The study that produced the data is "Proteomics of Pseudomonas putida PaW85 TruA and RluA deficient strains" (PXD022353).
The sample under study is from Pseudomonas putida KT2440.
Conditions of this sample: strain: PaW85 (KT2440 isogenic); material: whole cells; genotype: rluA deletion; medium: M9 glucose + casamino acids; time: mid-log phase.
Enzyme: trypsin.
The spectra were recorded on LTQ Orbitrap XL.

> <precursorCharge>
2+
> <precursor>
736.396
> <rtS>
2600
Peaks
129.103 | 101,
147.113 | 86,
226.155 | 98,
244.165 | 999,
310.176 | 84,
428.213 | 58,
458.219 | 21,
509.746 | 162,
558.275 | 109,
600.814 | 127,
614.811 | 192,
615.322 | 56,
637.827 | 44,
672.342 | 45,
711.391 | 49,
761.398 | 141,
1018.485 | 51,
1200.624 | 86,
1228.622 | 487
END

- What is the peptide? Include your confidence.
  KGGPGHVQPC[+57.0215]PIPK (confidence 99%)

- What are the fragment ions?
  129.103 → y1-H2O
147.113 → y1
226.155 → y2-H2O
244.165 → y2
509.746 → b10++
558.275 → b11++
614.811 → b12++
615.322 → y11++
672.342 → y13++
711.391 → y6
761.398 → b8
1018.485 → b10
1200.624 → a12
1228.622 → b12

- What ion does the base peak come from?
  m/z 244.165, ion y2, the last 2 residues (PK), charge 1+.